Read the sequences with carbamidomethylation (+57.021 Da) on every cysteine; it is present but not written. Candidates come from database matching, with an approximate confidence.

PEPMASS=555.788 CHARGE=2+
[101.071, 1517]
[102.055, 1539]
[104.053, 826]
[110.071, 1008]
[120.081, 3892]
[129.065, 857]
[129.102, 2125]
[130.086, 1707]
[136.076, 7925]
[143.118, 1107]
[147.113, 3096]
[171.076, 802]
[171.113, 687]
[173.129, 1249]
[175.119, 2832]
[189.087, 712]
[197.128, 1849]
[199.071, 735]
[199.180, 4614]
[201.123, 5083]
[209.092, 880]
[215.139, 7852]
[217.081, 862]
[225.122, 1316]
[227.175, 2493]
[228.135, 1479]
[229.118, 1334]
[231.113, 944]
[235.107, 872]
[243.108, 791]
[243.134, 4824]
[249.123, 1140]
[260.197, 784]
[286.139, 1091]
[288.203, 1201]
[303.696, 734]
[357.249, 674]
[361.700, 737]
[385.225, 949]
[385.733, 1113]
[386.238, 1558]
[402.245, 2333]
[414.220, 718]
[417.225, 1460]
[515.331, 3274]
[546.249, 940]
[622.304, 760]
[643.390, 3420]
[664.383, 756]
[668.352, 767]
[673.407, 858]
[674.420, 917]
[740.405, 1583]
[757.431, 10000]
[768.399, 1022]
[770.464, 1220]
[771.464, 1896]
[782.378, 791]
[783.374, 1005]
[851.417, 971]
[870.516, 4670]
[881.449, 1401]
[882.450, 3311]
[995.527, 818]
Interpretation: DLGLEFTSTK
How sure: 90%
Chemical formula: C49H79N11O18 | Calculated monoisotopic mass: 1109.5605 Da | Share of listed intensity explained: 20%
Peak identities: 102.055 immonium E, 120.081 immonium F, 129.102 y1-H2O, 130.086 y1-NH3, 147.113 y1, 201.123 a2, 229.118 b2, 286.139 b3, 882.450 y8, 995.527 y9

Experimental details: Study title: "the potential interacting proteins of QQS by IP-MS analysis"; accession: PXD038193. Sample organism: Arabidopsis thaliana. Sample details: material: anthers; time: flower stage 12-15; genotype: wild type; extract: anti-FLAG immunoprecipitation. Proteins were cut into peptides with trypsin. Setup: LTQ, HCD.